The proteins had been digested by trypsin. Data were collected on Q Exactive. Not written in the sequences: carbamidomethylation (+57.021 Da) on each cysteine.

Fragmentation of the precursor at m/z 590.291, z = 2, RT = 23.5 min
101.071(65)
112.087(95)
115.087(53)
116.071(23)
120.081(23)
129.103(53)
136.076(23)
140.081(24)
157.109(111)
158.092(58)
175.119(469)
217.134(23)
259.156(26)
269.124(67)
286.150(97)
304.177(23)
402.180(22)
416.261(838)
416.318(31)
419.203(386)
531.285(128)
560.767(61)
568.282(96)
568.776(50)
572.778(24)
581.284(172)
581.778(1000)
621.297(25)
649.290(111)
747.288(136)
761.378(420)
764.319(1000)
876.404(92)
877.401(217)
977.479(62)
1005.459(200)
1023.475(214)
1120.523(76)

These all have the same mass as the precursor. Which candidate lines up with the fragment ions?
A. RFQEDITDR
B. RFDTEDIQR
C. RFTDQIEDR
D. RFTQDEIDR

Chosen: B (RFDTEDIQR).

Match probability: 0.99
Assigned peaks: 101.071 [imm Q], 112.087 [imm R-NH3], 120.081 [imm F], 157.109 [y1-H2O], 158.092 [y1-NH3], 175.119 [y1], 286.150 [y2-NH3], 304.177 [b2], 402.180 [b3-NH3], 416.261 [y3], 419.203 [b3], 531.285 [y4], 581.284 [p-H2O²⁺], 581.778 [p-NH3²⁺], 621.297 [a5], 649.290 [b5], 747.288 [b6-NH3], 761.378 [y6], 764.319 [b6], 876.404 [y7], 877.401 [b7], 1005.459 [b8], 1023.475 [y8]